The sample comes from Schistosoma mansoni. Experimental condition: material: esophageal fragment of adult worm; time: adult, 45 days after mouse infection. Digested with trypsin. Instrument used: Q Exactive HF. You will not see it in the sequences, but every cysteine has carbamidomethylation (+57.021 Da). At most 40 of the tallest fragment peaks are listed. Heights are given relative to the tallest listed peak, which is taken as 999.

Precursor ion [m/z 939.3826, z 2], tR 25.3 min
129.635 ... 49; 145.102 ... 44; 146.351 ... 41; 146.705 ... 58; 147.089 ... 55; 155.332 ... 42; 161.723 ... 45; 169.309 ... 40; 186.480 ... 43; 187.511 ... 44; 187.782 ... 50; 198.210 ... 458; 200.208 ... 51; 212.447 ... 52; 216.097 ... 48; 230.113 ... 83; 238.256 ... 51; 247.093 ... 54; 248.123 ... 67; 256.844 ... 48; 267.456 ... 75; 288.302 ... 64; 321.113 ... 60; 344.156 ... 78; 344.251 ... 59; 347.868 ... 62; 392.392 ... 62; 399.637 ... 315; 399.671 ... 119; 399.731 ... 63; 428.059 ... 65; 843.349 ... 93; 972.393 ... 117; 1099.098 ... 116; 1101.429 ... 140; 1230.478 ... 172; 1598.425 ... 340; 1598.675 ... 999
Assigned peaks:
248.123 → y2
843.349 → b7
972.393 → b8
1101.429 → b9
1230.478 → b10
230.113 → y2-H2O
344.156 → y3-H2O
Ranking:
1) MIM[Oxidation]HGQEEEEGQTNQT (medium, 65%)
2) M[Oxidation]IMHGQEEEEGQTNQT (very low, 25%)
Too few site-determining ions to place the modification firmly.
Species: Schistosoma mansoni